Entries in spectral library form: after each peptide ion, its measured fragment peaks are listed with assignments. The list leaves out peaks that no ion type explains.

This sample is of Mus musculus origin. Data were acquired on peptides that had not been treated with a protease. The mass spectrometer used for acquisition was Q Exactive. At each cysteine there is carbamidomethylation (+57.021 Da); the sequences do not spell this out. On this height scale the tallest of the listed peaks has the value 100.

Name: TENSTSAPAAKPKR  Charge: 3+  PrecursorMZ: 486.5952
102.055 9 <Imm-E>;
112.088 6 <Imm-R-NH3>;
175.119 28 <y1>;
203.103 47 <a2>;
231.098 24 <b2>;
240.134 8 <internal APA>;
400.265 11 <y3>;
463.284 10 <y9^2>;
767.488 100 <y7>;
925.549 8 <y9>;
1026.592 19 <y10>;
1113.640 20 <y11>;
1210.643 13 <y12-NH3>;
1227.690 28 <y12>
Match confidence: almost certain, 99%